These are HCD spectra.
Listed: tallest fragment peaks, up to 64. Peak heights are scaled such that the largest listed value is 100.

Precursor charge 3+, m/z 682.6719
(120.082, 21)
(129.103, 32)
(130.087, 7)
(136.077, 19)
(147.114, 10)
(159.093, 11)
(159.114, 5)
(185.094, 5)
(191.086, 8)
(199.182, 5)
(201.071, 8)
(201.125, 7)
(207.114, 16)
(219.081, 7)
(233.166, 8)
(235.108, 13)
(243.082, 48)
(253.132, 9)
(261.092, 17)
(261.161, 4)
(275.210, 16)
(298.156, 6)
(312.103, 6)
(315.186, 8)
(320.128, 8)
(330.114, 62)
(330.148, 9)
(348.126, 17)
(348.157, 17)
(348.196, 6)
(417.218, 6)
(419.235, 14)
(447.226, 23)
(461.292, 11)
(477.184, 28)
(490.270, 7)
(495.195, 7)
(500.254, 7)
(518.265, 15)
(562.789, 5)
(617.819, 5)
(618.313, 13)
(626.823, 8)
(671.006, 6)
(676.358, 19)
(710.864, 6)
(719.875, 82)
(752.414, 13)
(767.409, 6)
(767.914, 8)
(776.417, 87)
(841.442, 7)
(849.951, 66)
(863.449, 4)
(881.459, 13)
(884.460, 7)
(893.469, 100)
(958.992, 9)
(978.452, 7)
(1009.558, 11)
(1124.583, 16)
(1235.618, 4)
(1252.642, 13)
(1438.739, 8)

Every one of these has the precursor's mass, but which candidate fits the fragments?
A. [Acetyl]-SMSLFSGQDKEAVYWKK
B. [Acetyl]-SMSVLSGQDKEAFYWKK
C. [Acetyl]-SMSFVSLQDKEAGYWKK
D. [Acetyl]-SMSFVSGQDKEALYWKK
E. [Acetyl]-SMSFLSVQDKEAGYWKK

Answer: E

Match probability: 99%
Peak annotations:
147.114	y1
275.210	y2
461.292	y3
752.414	y6
881.459	y7
1009.558	y8
1124.583	y9
562.789	y9++
1252.642	y10
626.823	y10++
676.358	y11++
1438.739	y12
719.875	y12++
776.417	y13++
849.951	y14++
893.469	y15++
958.992	y16++
261.092	b2
348.126	b3
495.195	b4
129.103	y1-H2O
130.087	y1-NH3
863.449	y7-H2O
1235.618	y10-NH3
617.819	y10-H2O++
618.313	y10-NH3++
710.864	y12-H2O++
767.409	y13-H2O++
841.442	y14-NH3++
884.460	y15-H2O++
243.082	b2-H2O
330.114	b3-H2O
477.184	b4-H2O
320.128	a3
191.086	MS-CO internal
201.071	MS-H2O internal
201.125	LS internal
207.114	SF-CO internal
219.081	MS internal
233.166	FL-CO internal
235.108	SF internal
261.161	FL internal
315.186	WK internal
348.196	SFL internal
120.082	immonium F
136.077	immonium Y
159.093	immonium W
767.914	y13-H2O++ isotope